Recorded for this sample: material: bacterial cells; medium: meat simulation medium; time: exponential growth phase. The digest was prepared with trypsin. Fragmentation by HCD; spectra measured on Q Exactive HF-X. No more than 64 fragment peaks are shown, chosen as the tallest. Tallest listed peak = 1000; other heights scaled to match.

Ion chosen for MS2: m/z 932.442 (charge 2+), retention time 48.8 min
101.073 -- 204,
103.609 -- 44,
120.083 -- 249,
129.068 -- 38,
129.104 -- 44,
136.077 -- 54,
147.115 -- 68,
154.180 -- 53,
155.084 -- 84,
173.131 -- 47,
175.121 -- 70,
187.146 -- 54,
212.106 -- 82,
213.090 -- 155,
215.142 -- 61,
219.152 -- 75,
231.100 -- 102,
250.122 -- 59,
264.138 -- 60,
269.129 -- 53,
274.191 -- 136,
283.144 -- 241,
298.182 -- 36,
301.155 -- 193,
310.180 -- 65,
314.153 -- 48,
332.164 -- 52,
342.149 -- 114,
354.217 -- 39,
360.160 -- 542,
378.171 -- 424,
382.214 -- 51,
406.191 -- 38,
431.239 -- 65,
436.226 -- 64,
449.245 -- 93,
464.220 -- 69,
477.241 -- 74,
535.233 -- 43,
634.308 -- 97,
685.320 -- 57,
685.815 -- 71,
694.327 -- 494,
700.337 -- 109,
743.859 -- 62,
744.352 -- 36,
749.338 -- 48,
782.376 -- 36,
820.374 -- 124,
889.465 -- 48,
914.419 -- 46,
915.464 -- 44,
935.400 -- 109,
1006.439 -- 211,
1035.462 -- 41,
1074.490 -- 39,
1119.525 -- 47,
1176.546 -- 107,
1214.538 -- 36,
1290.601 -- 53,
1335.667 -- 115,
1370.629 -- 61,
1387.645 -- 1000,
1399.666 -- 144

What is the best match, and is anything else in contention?
#1 ETFVPNGLADADVEC(cam)AR (confidence 99%)

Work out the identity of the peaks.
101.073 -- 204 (?),
103.609 -- 44 (?),
120.083 -- 249 (Imm-F),
129.068 -- 38 (?),
129.104 -- 44 (?),
136.077 -- 54 (?),
147.115 -- 68 (?),
154.180 -- 53 (?),
155.084 -- 84 (?),
173.131 -- 47 (?),
175.121 -- 70 (y1),
187.146 -- 54 (?),
212.106 -- 82 (PN internal),
213.090 -- 155 (b2-18),
215.142 -- 61 (?),
219.152 -- 75 (?),
231.100 -- 102 (b2),
250.122 -- 59 (?),
264.138 -- 60 (?),
269.129 -- 53 (PNG internal),
274.191 -- 136 (?),
283.144 -- 241 (?),
298.182 -- 36 (?),
301.155 -- 193 (?),
310.180 -- 65 (?),
314.153 -- 48 (?),
332.164 -- 52 (?),
342.149 -- 114 (?),
354.217 -- 39 (?),
360.160 -- 542 (b3-18),
378.171 -- 424 (b3),
382.214 -- 51 (PNGL internal),
406.191 -- 38 (y3),
431.239 -- 65 (?),
436.226 -- 64 (?),
449.245 -- 93 (a4),
464.220 -- 69 (?),
477.241 -- 74 (b4),
535.233 -- 43 (y4),
634.308 -- 97 (y5),
685.320 -- 57 (y13-18^2),
685.815 -- 71 (y13-17^2),
694.327 -- 494 (y13^2),
700.337 -- 109 (?),
743.859 -- 62 (y14^2),
744.352 -- 36 (?),
749.338 -- 48 (y6),
782.376 -- 36 (?),
820.374 -- 124 (y7),
889.465 -- 48 (?),
914.419 -- 46 (?),
915.464 -- 44 (?),
935.400 -- 109 (y8),
1006.439 -- 211 (y9),
1035.462 -- 41 (?),
1074.490 -- 39 (?),
1119.525 -- 47 (y10),
1176.546 -- 107 (y11),
1214.538 -- 36 (?),
1290.601 -- 53 (y12),
1335.667 -- 115 (?),
1370.629 -- 61 (y13-17),
1387.645 -- 1000 (y13),
1399.666 -- 144 (?)

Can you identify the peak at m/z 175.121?
m/z 175.121 is assigned as y1, that is, the last residue (R), charge 1+.

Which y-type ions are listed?
y1, y3, y4, y5, y6, y7, y8, y9, y10, y11, y12, y13 and y14.

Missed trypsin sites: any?
None.